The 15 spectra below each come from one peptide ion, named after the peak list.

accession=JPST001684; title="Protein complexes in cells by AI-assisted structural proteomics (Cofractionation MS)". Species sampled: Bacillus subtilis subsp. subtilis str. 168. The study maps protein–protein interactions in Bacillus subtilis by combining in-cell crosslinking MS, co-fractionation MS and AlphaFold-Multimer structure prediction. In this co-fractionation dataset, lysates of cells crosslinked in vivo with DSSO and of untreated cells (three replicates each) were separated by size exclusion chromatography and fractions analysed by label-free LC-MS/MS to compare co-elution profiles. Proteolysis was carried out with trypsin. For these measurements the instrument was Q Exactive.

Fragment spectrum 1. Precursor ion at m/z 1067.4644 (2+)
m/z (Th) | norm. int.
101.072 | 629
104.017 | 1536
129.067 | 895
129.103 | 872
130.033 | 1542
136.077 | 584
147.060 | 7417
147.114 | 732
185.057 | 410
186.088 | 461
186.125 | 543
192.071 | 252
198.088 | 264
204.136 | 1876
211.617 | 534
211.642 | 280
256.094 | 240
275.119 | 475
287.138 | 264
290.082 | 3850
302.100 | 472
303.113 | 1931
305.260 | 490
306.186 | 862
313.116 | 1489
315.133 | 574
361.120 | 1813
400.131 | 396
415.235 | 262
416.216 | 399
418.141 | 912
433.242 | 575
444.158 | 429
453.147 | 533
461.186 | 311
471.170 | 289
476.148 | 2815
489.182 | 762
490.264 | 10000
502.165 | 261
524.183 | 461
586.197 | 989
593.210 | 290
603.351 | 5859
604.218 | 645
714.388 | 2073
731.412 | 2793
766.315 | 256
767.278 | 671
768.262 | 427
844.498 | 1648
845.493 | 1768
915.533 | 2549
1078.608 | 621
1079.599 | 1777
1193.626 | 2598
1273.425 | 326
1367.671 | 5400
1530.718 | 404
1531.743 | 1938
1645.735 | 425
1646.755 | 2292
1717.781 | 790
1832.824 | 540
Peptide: GAC[+71.0371]DADYC[+71.0371]DYALQIGQTGK (confidence 90%)
Measured neutral mass: 2132.914 Da
Ion assignments: 101.07 (a2), 129.07 (b2), 129.10 (y1-H2O), 136.08 (imm(Y)), 147.11 (y1), 186.09 (int. GQ), 186.13 (y2-H2O), 204.14 (y2), 275.12 (a3), 287.14 (int. GQT), 290.08 (int. C[+71.0371]D), 302.10 (int. DAD), 303.11 (b3), 361.12 (int. AC[+71.0371]D), 400.13 (b4-H2O), 415.24 (y4-H2O), 416.22 (y4-NH3), 418.14 (b4), 433.24 (y4), 453.15 (int. DYC[+71.0371]), 461.19 (a5), 471.17 (b5-H2O), 476.15 (int. C[+71.0371]DAD), 489.18 (b5), 490.26 (y5), 524.18 (int. ADYC[+71.0371]), 586.20 (b6-H2O), 603.35 (y6), 604.22 (b6), 714.39 (y7-NH3), 731.41 (y7), 767.28 (b7), 844.50 (y8), 915.53 (y9), 1078.61 (y10), 1193.63 (y11), 1367.67 (y12), 1530.72 (y13)

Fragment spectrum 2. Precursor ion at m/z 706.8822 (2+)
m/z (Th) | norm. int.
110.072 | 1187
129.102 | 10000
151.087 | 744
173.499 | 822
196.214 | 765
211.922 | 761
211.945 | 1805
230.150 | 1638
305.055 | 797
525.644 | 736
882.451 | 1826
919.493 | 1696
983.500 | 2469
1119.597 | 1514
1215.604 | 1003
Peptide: KTTVTGVEM[+15.9949]FRK (confidence 90%)
Error: +0.4 ppm; Bond coverage: 3 of 11; Measured neutral mass: 1411.750 Da
Ion assignments: 129.10 (y1-H2O), 230.15 (b2), 882.45 (y7), 919.49 (y8-CH4SO), 983.50 (y8)

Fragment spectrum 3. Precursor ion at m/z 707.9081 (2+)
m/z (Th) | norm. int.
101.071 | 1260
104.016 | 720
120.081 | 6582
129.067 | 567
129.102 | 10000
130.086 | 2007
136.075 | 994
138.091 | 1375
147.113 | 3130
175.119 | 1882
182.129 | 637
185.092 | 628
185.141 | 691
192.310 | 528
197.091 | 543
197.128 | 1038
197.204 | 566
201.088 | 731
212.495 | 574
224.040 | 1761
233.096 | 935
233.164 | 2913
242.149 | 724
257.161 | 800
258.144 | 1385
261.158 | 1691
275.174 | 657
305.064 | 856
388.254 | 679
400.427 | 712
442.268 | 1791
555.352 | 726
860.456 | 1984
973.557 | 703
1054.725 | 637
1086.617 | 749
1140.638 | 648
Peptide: KAELLC[+71.0371]GIQLQK (confidence 90%)
Measured neutral mass: 1413.802 Da
Ion assignments: 101.07 (imm(Q)), 129.10 (y1-H2O), 130.09 (y1-NH3), 147.11 (y1), 182.13 (b2-H2O), 257.16 (y2-H2O), 258.14 (y2-NH3), 275.17 (y2), 388.25 (y3), 442.27 (b4), 555.35 (b5), 860.46 (y7), 973.56 (y8), 1086.62 (y9), 1140.64 (b10)

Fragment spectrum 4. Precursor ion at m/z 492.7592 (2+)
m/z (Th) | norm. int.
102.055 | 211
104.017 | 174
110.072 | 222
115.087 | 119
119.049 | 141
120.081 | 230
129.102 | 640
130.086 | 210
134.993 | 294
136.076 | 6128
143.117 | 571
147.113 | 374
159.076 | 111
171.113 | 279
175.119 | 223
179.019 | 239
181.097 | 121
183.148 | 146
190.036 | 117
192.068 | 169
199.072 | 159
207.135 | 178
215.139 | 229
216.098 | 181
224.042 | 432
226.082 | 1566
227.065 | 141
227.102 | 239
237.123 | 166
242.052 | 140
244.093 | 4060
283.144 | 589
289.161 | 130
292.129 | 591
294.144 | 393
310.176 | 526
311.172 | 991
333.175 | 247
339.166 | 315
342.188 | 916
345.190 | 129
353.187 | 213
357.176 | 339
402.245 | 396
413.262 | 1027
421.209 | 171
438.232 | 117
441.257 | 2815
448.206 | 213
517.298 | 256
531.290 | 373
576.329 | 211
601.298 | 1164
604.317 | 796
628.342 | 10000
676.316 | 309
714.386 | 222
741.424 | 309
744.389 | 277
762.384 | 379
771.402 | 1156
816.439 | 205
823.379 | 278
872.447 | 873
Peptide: ENIPELNR (confidence 99%)
Error: +0.2 ppm; Bond coverage: 6 of 7; Measured neutral mass: 983.504 Da
Ion assignments: 102.06 (a1), 175.12 (y1), 216.10 (a2), 226.08 (b2-H2O), 227.07 (b2-NH3), 227.10 (int. PE), 244.09 (b2), 289.16 (y2), 339.17 (b3-H2O), 357.18 (b3), 402.25 (y3), 531.29 (y4), 628.34 (y5), 741.42 (y6)

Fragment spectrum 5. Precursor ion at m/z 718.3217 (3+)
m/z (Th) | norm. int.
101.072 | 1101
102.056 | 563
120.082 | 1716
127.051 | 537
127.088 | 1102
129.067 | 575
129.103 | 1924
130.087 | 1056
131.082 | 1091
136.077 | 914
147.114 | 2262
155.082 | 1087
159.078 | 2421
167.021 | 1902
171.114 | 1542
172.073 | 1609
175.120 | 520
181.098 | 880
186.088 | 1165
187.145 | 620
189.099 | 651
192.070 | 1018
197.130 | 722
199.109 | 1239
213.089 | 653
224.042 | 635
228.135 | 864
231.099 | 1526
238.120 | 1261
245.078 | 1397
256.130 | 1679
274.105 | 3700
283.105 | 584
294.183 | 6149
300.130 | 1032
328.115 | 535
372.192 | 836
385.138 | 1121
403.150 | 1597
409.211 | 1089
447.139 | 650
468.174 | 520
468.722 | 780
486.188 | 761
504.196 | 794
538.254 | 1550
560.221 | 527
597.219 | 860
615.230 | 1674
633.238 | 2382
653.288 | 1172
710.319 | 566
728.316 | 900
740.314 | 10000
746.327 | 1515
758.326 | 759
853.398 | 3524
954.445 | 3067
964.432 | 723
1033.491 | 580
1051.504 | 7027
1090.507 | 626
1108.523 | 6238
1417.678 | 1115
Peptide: TGDETEINGQGPTISDEDFK (confidence 99%)
Error: -0.5 ppm; Bond coverage: 16 of 19; Measured neutral mass: 2151.943 Da
Ion assignments: 101.07 (imm(Q)), 102.06 (imm(E)), 120.08 (imm(F)), 127.09 (int. GP-CO), 129.10 (y1-H2O), 130.09 (y1-NH3), 131.08 (a2), 147.11 (y1), 155.08 (int. GP), 159.08 (b2), 171.11 (int. PT-CO), 172.07 (int. NG), 181.10 (int. PT-H2O), 186.09 (int. GQ), 199.11 (int. PT), 213.09 (int. ET-H2O), 228.14 (int. IN), 231.10 (int. ET), 238.12 (int. GPT-H2O), 245.08 (int. DE), 256.13 (int. GPT), 274.11 (b3), 294.18 (y2), 300.13 (int. NGQ), 385.14 (b4-H2O), 403.15 (b4), 409.21 (y3), 447.14 (int. SDED), 468.72 (y8-H2O++), 486.19 (b5-H2O), 504.20 (b5), 538.25 (y4), 615.23 (b6-H2O), 633.24 (b6), 653.29 (y5), 728.32 (b7-H2O), 740.31 (y6), 746.33 (b7), 853.40 (y7), 954.45 (y8), 1033.49 (y9-H2O), 1051.50 (y9), 1090.51 (y10-H2O), 1108.52 (y10)

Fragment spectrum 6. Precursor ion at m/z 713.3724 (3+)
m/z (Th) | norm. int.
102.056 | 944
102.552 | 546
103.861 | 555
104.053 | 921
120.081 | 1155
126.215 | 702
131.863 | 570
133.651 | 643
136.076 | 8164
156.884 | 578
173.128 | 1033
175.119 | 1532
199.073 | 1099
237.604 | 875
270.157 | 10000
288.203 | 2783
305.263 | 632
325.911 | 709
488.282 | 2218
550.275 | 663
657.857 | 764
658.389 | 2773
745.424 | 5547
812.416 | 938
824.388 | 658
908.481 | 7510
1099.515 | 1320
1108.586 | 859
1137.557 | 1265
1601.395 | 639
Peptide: IGTSGSVDIAESIYSGLAELR (confidence 90%)
Error: +2.4 ppm; Bond coverage: 7 of 20; Measured neutral mass: 2137.095 Da
Ion assignments: 102.06 (imm(E)), 136.08 (imm(Y)), 175.12 (y1), 288.20 (y2), 488.28 (y4), 658.39 (y6), 745.42 (y7), 812.42 (b9-H2O), 908.48 (y8), 1099.52 (b12-H2O), 1108.59 (y10)

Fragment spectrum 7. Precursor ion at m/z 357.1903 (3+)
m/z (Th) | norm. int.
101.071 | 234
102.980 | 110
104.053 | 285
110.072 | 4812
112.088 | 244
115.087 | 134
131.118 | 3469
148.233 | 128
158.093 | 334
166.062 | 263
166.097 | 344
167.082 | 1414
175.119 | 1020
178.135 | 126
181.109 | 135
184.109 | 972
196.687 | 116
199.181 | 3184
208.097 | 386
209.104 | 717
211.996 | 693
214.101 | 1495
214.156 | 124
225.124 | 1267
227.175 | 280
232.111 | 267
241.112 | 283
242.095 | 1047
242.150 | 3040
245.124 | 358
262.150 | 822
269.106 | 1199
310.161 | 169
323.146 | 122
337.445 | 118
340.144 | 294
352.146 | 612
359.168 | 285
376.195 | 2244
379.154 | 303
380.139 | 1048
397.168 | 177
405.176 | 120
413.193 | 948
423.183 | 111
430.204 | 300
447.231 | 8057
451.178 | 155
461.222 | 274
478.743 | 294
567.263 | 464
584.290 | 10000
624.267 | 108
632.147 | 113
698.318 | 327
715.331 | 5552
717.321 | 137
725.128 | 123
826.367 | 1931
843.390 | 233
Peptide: ILQMHANSR (confidence 99%)
Error: -0.7 ppm; Bond coverage: 8 of 8; Measured neutral mass: 1068.549 Da
Ion assignments: 101.07 (imm(Q)), 104.05 (imm(M)), 110.07 (imm(H)), 112.09 (imm(R-NH3)), 158.09 (y1-NH3), 175.12 (y1), 181.11 (int. HA-CO), 199.18 (a2), 209.10 (int. HA), 214.16 (int. LQ-CO), 227.18 (b2), 241.11 (int. MH-CO), 242.15 (int. LQ), 245.12 (y2-NH3), 262.15 (y2), 269.11 (int. MH), 323.15 (int. HAN), 340.14 (int. MHA), 359.17 (y3-NH3), 376.20 (y3), 397.17 (int. QMH), 413.19 (y7-H2O++), 430.20 (y4-NH3), 447.23 (y4), 478.74 (y8++), 567.26 (y5-NH3), 584.29 (y5), 715.33 (y6), 826.37 (y7-NH3), 843.39 (y7)

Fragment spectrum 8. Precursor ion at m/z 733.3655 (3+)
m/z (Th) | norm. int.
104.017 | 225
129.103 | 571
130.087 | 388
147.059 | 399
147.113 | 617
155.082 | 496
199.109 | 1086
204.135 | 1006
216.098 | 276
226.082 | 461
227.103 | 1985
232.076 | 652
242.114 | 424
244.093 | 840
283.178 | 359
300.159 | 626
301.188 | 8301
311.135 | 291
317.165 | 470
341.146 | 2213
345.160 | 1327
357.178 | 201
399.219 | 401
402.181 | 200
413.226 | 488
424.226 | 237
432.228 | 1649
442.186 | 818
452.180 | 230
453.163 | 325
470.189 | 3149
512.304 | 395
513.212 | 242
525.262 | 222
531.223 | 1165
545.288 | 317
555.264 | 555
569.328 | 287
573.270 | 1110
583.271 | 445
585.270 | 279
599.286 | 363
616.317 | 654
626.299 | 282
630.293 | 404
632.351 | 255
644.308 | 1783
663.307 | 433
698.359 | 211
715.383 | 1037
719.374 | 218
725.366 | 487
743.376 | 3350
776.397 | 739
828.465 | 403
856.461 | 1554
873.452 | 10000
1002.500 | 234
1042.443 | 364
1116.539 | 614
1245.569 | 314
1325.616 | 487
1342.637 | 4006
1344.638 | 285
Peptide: C[+71.0371]GIGEIVIPENEPGSSIMPGK (confidence 90%)
Measured neutral mass: 2197.075 Da
Ion assignments: 129.10 (y1-H2O), 130.09 (y1-NH3), 147.06 (a1), 147.11 (y1), 155.08 (int. PG), 199.11 (int. PE-CO), 204.14 (y2), 216.10 (int. EN-CO), 226.08 (int. EN-H2O), 227.10 (int. PE), 232.08 (b2), 242.11 (int. PGS), 244.09 (int. EN), 283.18 (y3-H2O), 300.16 (int. IGE), 301.19 (y3), 317.17 (a3), 341.15 (int. PEN), 345.16 (b3), 357.18 (int. GIGE), 402.18 (b4), 432.23 (y4), 470.19 (int. PENE), 513.21 (b5-H2O), 531.22 (b5), 573.27 (int. PGSSIM), 616.32 (a6), 626.30 (b6-H2O), 632.35 (y6), 644.31 (b6), 663.31 (y13-NH3++), 715.38 (a7), 719.37 (y7), 725.37 (b7-H2O), 743.38 (b7), 776.40 (y8), 828.47 (a8), 856.46 (b8), 873.45 (y9), 1002.50 (y10), 1116.54 (y11), 1245.57 (y12), 1342.64 (y13)

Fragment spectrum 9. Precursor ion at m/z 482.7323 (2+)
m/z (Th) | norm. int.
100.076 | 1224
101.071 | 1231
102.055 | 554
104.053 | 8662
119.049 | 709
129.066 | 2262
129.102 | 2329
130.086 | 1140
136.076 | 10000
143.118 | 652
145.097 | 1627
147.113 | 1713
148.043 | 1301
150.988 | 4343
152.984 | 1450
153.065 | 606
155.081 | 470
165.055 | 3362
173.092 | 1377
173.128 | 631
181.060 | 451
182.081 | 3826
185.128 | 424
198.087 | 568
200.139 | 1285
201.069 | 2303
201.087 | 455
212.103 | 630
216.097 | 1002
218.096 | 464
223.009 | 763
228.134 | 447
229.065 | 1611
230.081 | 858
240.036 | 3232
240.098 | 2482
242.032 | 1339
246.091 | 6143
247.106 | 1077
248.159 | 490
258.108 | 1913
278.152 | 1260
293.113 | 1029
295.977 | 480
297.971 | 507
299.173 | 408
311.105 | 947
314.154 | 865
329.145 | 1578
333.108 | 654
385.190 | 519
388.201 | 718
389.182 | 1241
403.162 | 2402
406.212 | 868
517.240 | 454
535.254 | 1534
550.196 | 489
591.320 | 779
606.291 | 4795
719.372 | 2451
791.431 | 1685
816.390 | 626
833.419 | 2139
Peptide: MNIAEQMK (confidence 99%)
Error: -1.8 ppm; Bond coverage: 7 of 7; Measured neutral mass: 963.450 Da
Ion assignments: 101.07 (imm(Q)), 102.06 (imm(E)), 104.05 (imm(M)), 129.10 (y1-H2O), 130.09 (y1-NH3), 147.11 (y1), 218.10 (a2), 229.07 (b2-NH3), 246.09 (b2), 278.15 (y2), 299.17 (int. NIA), 329.15 (int. AEQ), 388.20 (y3-H2O), 389.18 (y3-NH3), 406.21 (y3), 517.24 (y4-H2O), 535.25 (y4), 606.29 (y5), 719.37 (y6), 816.39 (y7-NH3), 833.42 (y7)

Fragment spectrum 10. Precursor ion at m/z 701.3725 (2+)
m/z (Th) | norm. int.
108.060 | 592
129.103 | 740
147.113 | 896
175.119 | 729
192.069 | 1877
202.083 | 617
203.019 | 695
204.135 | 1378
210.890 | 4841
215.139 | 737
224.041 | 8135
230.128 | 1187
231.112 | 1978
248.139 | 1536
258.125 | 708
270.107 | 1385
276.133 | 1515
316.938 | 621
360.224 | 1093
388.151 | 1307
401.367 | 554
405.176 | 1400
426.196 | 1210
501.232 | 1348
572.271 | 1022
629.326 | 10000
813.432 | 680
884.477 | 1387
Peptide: QFEIAAIPGDGVGK (confidence 99%)
Error: +0.3 ppm; Bond coverage: 7 of 13; Measured neutral mass: 1400.730 Da
Ion assignments: 129.10 (y1-H2O), 147.11 (y1), 204.14 (y2), 248.14 (a2), 258.13 (b2-H2O), 270.11 (int. PGD), 276.13 (b2), 360.22 (y4), 388.15 (b3-NH3), 405.18 (b3), 426.20 (int. PGDGV), 501.23 (b4-NH3), 572.27 (b5-NH3), 629.33 (y7), 884.48 (y10)

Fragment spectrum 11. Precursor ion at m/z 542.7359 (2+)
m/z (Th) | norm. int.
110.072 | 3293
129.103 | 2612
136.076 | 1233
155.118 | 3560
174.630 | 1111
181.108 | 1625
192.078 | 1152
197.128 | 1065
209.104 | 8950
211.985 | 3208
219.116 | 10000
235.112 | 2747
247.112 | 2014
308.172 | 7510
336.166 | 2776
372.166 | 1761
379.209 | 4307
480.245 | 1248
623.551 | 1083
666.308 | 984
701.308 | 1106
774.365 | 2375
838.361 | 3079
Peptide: M[+15.9949]VGDADSM[+15.9949]VK (confidence 90%)
Error: -0.4 ppm; Bond coverage: 3 of 9; Measured neutral mass: 1083.457 Da
Ion assignments: 129.10 (y1-H2O), 219.12 (a2), 247.11 (b2), 480.25 (y4), 666.31 (y6), 774.37 (y8-CH4SO), 838.36 (y8)

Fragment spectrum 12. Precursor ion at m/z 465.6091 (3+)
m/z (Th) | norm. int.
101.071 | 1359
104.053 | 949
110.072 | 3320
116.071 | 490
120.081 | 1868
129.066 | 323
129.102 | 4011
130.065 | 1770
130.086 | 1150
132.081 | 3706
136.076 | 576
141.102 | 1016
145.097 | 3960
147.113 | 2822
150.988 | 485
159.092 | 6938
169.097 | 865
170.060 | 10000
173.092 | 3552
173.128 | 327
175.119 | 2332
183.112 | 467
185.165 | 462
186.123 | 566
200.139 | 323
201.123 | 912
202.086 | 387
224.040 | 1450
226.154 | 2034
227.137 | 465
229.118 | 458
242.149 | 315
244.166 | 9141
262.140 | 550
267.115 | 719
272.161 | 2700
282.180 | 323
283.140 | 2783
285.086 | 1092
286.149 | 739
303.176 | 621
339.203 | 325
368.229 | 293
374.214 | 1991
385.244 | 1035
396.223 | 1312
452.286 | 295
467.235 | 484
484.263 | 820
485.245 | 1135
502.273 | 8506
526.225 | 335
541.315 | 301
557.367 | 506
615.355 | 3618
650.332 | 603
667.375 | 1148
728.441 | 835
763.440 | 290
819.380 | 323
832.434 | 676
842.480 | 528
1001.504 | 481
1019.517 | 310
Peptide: TAVLPANLIQAQR (confidence 99%)
Error: +0.9 ppm; Bond coverage: 10 of 12; Measured neutral mass: 1393.805 Da
Ion assignments: 101.07 (imm(Q)), 141.10 (int. PA-CO), 145.10 (a2), 169.10 (int. PA), 173.09 (b2), 175.12 (y1), 242.15 (int. IQ), 244.17 (a3), 272.16 (b3), 282.18 (int. LPA), 283.14 (int. PAN), 286.15 (y2-NH3), 303.18 (y2), 374.21 (y3), 385.24 (b4), 396.22 (int. LPAN), 484.26 (y4-H2O), 485.25 (y4-NH3), 502.27 (y4), 615.36 (y5), 667.38 (b7), 728.44 (y6), 763.44 (b8-NH3), 842.48 (y7)

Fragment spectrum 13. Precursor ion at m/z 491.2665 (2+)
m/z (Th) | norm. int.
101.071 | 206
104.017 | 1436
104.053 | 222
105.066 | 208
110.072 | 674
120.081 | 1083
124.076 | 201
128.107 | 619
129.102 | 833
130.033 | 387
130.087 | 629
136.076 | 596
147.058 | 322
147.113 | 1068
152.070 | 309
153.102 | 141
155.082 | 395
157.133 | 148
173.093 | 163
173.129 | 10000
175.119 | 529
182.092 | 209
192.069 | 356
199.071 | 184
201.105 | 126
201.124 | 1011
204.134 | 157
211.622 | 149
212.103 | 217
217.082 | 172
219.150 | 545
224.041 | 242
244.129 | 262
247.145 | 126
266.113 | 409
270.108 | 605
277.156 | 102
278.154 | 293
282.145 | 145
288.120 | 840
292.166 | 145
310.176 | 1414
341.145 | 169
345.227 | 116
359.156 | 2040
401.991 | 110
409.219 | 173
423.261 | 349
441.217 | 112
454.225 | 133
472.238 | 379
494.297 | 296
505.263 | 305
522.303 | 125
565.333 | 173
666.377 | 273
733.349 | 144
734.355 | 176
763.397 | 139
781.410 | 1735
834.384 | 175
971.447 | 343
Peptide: SIDTAAIYK (confidence 99%)
Error: +0.6 ppm; Bond coverage: 7 of 8; Measured neutral mass: 980.518 Da
Ion assignments: 129.10 (y1-H2O), 130.09 (y1-NH3), 136.08 (imm(Y)), 147.11 (y1), 155.08 (int. TA-H2O), 173.09 (int. TA), 173.13 (a2), 199.07 (int. DT-H2O), 201.12 (b2), 217.08 (int. DT), 244.13 (int. TAA), 270.11 (int. DTA-H2O), 277.16 (int. IY), 288.12 (int. DTA), 292.17 (y2-H2O), 310.18 (y2), 359.16 (int. DTAA), 423.26 (y3), 494.30 (y4), 565.33 (y5), 666.38 (y6), 763.40 (y7-H2O), 781.41 (y7)

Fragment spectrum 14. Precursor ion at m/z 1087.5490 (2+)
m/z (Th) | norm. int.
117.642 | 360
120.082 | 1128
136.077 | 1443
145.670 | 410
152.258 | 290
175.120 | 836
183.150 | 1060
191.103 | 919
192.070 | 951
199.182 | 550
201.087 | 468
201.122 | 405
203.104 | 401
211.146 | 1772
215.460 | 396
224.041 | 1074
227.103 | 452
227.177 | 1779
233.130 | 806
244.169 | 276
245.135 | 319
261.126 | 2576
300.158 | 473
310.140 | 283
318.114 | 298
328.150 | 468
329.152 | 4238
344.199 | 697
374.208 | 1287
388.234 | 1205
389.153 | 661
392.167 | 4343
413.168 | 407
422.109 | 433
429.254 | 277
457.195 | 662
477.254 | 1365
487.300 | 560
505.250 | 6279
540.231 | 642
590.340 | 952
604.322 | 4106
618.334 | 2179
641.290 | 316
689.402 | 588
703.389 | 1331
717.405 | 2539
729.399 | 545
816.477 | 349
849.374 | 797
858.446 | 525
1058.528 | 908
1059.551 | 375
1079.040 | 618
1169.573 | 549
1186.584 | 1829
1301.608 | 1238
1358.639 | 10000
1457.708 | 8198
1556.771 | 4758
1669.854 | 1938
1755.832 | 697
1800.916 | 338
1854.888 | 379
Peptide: IPYMLVVGDQEAENGAVNVR (confidence 99%)
Error: -0.1 ppm; Bond coverage: 14 of 19; Measured neutral mass: 2173.083 Da
Ion assignments: 136.08 (imm(Y)), 175.12 (y1), 183.15 (a2), 201.09 (int. EA), 211.15 (b2), 233.13 (int. PY-CO), 245.14 (int. ML), 261.13 (int. PY), 344.20 (int. MLV), 374.21 (b3), 388.23 (y3), 392.17 (int. PYM), 477.25 (a4), 487.30 (y4), 505.25 (b4), 590.34 (a5), 604.32 (int. PYMLV), 618.33 (b5), 703.39 (int. PYMLVV), 717.41 (b6), 729.40 (y7), 816.48 (b7), 858.45 (y8), 1058.53 (y10), 1079.04 (parent-NH3++), 1169.57 (y11-NH3), 1186.58 (y11), 1301.61 (y12), 1358.64 (y13), 1457.71 (y14), 1556.77 (y15), 1669.85 (y16), 1800.92 (y17)

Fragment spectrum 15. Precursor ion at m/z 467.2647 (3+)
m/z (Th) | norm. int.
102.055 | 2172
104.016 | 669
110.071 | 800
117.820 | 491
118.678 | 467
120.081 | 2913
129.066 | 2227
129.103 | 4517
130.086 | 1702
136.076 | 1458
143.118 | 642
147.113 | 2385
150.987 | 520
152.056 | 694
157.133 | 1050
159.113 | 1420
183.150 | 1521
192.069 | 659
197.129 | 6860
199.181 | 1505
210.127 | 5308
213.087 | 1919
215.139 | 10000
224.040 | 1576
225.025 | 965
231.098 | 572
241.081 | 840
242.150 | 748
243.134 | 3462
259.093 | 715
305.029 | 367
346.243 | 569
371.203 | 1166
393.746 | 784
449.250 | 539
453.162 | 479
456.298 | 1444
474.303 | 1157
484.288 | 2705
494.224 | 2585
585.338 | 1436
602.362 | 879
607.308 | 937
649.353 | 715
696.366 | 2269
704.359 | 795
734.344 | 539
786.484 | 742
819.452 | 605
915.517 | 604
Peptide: EILEEALQQAKK (confidence 99%)
Error: +0.3 ppm; Bond coverage: 7 of 11; Measured neutral mass: 1398.772 Da
Ion assignments: 102.06 (a1), 129.10 (y1-H2O), 130.09 (y1-NH3), 147.11 (y1), 215.14 (a2), 243.13 (b2), 346.24 (y3), 393.75 (y7++), 474.30 (y4), 585.34 (y5-NH3), 602.36 (y5), 786.48 (y7), 915.52 (y8)